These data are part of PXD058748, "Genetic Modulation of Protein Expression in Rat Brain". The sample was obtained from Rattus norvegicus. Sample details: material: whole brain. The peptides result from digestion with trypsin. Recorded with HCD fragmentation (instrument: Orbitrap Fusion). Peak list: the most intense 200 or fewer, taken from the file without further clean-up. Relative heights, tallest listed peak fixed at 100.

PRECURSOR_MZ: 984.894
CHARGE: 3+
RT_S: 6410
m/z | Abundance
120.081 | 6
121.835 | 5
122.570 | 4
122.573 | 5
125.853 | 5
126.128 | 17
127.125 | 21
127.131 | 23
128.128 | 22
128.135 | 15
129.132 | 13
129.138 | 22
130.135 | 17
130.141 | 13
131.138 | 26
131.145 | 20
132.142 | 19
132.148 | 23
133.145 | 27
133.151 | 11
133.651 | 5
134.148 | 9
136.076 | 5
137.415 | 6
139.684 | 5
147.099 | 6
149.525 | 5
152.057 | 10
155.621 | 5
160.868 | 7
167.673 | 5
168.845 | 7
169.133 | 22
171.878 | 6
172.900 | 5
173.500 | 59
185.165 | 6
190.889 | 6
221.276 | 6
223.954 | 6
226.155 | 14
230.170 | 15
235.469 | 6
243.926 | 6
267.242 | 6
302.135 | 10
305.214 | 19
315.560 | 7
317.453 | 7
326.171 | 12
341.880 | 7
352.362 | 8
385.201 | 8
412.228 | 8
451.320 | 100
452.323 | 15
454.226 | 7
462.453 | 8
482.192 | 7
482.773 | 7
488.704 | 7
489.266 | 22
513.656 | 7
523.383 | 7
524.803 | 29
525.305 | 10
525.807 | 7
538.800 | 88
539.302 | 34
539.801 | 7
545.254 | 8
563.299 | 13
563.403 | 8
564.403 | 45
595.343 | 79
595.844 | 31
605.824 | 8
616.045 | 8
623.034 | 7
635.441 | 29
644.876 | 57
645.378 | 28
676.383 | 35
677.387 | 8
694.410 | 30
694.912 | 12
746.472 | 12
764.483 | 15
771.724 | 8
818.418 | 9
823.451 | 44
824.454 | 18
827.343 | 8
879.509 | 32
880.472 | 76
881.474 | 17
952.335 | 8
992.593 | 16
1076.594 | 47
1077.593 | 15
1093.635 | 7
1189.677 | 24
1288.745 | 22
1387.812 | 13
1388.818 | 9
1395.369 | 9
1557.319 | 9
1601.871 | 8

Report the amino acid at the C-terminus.
K = lysine.

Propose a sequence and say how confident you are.
  (tmtpro)-EEIFGPVLVVLETETLDEAIK(tmtpro) (prob. 99%)

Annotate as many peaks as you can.
451.320 → y1
880.472 → b5
1076.594 → b7
564.403 → y2
823.451 → b4
676.383 → b3
879.509 → y5
635.441 → y3
133.145 → reporter ion
131.138 → reporter ion
1189.677 → b8
132.148 → reporter ion
127.131 → reporter ion
1288.745 → b9
128.128 → reporter ion
129.138 → reporter ion
127.125 → reporter ion
131.145 → reporter ion
305.214 → intact tag
132.142 → reporter ion
824.454 → b4 iso1
126.128 → reporter ion
130.135 → reporter ion
881.474 → b5 iso1
992.593 → y6
764.483 → y4
452.323 → y1 iso1
128.135 → reporter ion
1077.593 → b7 iso1
129.132 → reporter ion
130.141 → reporter ion
563.299 → b2
1387.812 → b10
746.472 → y4-18
133.151 → reporter ion
1388.818 → b10 iso1
134.148 → reporter ion
677.387 → b3 iso1
1093.635 → y7
120.081 → F immonium

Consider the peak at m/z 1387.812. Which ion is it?
The peak at m/z 1387.812 is the ion b10, which here means the first 10 residues (EEIFGPVLVV), charge 1+.